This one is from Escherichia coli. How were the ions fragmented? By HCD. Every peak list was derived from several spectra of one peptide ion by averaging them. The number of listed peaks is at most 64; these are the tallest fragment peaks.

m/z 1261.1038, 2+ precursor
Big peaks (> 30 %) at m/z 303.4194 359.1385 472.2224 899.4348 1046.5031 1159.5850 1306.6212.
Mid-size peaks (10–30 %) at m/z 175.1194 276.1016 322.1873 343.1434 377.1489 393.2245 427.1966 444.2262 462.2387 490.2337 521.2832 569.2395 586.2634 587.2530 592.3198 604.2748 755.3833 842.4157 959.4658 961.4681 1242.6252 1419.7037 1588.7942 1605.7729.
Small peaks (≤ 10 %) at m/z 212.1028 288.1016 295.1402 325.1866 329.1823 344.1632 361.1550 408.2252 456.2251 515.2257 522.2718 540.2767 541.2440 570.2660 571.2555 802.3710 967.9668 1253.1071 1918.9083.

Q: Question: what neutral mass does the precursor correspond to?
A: (m/z − 1.00728) × 2 = 2520.193 Da.

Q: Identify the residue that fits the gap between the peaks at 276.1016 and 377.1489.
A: The residue matching the gap of 101.0473 is threonine (T), residue mass 101.0477.

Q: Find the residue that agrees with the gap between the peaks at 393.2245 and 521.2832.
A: The match is glutamine (Q): gap 128.0587, residue mass 128.0586.

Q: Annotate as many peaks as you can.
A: 175.12 -> y1; 322.19 -> y2; 393.22 -> y3; 521.28 -> y4; 592.32 -> y5; 755.38 -> y6; 842.42 -> y7; 899.43 -> y8; 1046.50 -> y9; 1159.59 -> y10; 1306.62 -> y11; 1419.70 -> y12; 1605.77 -> y13; 959.47 -> y16(2+); 276.10 -> b3; 377.15 -> b4; 490.23 -> b5; 604.27 -> b6; 802.37 -> b8; 1242.63 -> y11-CH4SO; 212.10 -> b3-CH4SO; 359.14 -> b4-H2O; 472.22 -> b5-H2O; 540.28 -> b6-CH4SO; 586.26 -> b6-H2O; 587.25 -> b6-NH3; 462.24 -> a5; 325.19 -> internal-INP; 329.18 -> internal-TIN; 427.20 -> internal-NPTN

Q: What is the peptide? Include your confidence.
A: AGM[Oxidation]TINPTNWLM[Oxidation]LFGSYAQAFR
Confidence: secure

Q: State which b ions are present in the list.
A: b3, b4, b5, b6 and b8.

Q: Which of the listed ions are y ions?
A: y1, y2, y3, y4, y5, y6, y7, y8, y9, y10, y11, y12, y13 and y16.

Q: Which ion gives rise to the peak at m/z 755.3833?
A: The peak at m/z 755.3833 is y6: the last 6 residues (YAQAFR), charge 1+.